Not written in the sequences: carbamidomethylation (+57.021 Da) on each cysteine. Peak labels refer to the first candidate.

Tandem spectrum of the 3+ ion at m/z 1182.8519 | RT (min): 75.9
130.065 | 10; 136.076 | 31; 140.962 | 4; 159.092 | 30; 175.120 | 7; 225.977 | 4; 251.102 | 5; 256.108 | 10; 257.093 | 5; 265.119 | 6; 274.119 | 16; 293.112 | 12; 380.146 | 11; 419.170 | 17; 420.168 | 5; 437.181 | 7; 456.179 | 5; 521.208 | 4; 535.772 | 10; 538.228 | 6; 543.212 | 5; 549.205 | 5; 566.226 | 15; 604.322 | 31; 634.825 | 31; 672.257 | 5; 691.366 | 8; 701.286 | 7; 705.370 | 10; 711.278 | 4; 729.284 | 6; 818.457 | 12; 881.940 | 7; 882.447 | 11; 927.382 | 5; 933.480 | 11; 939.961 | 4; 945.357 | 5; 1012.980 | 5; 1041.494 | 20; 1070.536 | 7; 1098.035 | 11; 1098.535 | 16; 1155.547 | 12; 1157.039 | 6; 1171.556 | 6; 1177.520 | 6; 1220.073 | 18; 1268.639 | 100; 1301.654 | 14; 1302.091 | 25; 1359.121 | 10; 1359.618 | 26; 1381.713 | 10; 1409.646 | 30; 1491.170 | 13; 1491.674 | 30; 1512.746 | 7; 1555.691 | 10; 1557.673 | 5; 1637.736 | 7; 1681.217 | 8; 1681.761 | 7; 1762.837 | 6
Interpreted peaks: y(1) +R (175.12), y(5) (604.32), y(6) +T (705.37), y(7) +L (818.46), y(8) +D (933.48), y(9) +H (1070.54), y(9)^2 (535.77), y(11) +PT (1268.64), y(11)^2 (634.83), y(12) +I (1381.71), y(12)^2 (691.37), y(13) +M (1512.75), y(15) +SY (1762.84), y(15)^2 (881.94), y(17)^2 +FD (1012.98), y(18)^2 +G (1041.49), y(19)^2 +L (1098.04), y(20)^2 +D (1155.55), y(21)^2 +E (1220.07), y(23)^2 +DY (1359.12), y(24)^2 +T (1409.65), y(25)^2 +Y (1491.17), y(26)^2 +E (1555.69), b(2) +WS (274.12), b(3) +Y (437.18), b(4) +E (566.23), b(5) +Y (729.28), b(7) +TD (945.36), b(2)-18 (256.11), b(3)-18 (419.17), b(5)-18 (711.28), a(4) (538.23), int SY (251.10), int YT (265.12), int YE (293.11), int SYE (380.15), int YEY (456.18), int SYEY (543.21), imm Y (136.08), imm W (159.09), y(15)^2 isotope (882.45), y(19)^2 isotope (1098.54), y(23)^2 isotope (1359.62), y(25)^2 isotope (1491.67)
Best match: WSYEYTDYEDLGFDSYMIPTHDLTPGQFR
Match probability: 0.99
Modifications: none
Precursor mass error: -1.7 ppm
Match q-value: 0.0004
Precursor neutral mass: 3545.534 Da
Cleavage: one end was not made by the enzyme

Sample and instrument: The sample was prepared from Scophthalmus maximus. Sample details: material: liver lipid droplets; time: 48 hours post-injection; treatment: PBS injection (control). Protein digestion was performed with trypsin. MS2 spectra: HCD, acquired on Q Exactive HF.